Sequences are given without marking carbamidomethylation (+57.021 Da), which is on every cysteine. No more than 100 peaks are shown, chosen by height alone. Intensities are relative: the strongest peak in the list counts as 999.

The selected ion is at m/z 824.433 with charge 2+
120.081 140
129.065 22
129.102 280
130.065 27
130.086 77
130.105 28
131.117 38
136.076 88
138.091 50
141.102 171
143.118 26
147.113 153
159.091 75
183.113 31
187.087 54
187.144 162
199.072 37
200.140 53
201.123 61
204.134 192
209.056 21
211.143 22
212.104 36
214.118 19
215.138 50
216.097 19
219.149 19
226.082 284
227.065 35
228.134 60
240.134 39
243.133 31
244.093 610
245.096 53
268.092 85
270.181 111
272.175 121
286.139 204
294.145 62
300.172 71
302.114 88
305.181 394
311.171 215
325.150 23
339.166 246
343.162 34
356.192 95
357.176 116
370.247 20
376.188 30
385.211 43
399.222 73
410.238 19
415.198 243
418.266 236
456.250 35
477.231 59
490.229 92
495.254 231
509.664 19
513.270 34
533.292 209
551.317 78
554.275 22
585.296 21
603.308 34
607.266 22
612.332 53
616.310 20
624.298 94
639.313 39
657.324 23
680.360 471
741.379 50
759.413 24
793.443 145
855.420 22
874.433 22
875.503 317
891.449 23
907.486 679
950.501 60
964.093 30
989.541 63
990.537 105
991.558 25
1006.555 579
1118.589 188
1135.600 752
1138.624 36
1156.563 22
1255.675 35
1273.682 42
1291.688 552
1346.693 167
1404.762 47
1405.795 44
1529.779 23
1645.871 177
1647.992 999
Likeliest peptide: ENIK(+27.99)EVNIFDITGK, probability 0.90
Formula: C73H118N18O25
Matched intensity: 63%
Bonds covered: 12 of 13
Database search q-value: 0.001
From protein: T9SS sorting signal type C domain-containing protein (SAMN05444388_1341, A0A1M5WDX0)
Residues whose order the peaks leave open: E1-N2
Peaks accounted for: 147.113 is y1, 204.134 is y2, 305.181 is y3, 418.266 is y4, 533.292 is y5, 680.360 is y6, 793.443 is y7, 907.486 is y8, 1006.555 is y9, 1135.600 is y10, 1291.688 is y11, 1404.762 is y12, 244.093 is b2, 357.176 is b3, 513.270 is b4, 741.379 is b6, 855.420 is b7, 129.102 is y1-H2O, 130.086 is y1-NH3, 1273.682 is y11-H2O, 226.082 is b2-H2O, 227.065 is b2-NH3, 339.166 is b3-H2O, 495.254 is b4-H2O, 624.298 is b5-H2O, 950.501 is b8-H2O, 216.097 is a2, 187.144 is int IT-CO, 200.140 is int NI-CO, 214.118 is int VN, 215.138 is int IT, 228.134 is int NI, 270.181 is int IK(+27.99), 286.139 is int K(+27.99)E, 325.150 is int EVN-H2O, 343.162 is int EVN, 376.188 is int IFD, 385.211 is int K(+27.99)EV, 399.222 is int IK(+27.99)E, 477.231 is int FDIT, 490.229 is int NIFD, 120.081 is immonium F, 130.105 is y1-H2O 13C, 245.096 is b2 13C

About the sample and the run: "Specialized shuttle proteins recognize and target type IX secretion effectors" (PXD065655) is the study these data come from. Sample organism: Flavobacterium johnsoniae. Recorded for this sample: strain: CJ1827 (streptomycin-resistant derivative of ATCC 17061); material: cell lysate; medium: Casitone Yeast Extract (CYE); extract: anti-GFP co-immunoprecipitation after DSSO cross-linking. Digestion was done with trypsin. Instrument for these spectra: Q Exactive Plus. Peaks come from MaxQuant's processed lists, in which most multiply charged fragments are given as 1+.